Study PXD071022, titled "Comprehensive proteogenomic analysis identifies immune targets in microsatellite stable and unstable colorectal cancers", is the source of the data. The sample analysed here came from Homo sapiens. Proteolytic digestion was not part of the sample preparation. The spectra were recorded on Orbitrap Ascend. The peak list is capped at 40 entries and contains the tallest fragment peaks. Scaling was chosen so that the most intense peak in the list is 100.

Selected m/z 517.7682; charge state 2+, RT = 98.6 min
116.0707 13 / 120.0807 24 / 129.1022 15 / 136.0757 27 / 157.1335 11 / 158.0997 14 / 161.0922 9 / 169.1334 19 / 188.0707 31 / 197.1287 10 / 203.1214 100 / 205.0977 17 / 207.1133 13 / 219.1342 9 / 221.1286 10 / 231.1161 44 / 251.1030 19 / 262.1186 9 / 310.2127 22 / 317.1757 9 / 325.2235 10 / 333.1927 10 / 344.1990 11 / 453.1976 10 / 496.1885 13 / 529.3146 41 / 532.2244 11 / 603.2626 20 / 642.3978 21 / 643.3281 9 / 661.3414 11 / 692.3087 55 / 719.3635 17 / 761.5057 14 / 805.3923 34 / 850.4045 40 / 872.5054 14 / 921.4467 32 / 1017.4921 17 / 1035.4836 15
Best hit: LAMLRGMGW
Reliability: 0.99
Calculated monoisotopic mass: 1033.5201 Da | Intensity explained: 15% | Source protein: G-patch domain and KOW motifs-containing protein (GPKOW, Q92917) | Residues: 169-177 | Species: Homo sapiens | Observed mass: 1033.522 Da | Order not fixed by the main ion series: L4-M7
Interpreted peaks:
* 205.0977 = y1
* 262.1186 = y2
* 719.3635 = y6
* 850.4045 = y7
* 921.4467 = y8
* 157.1335 = a2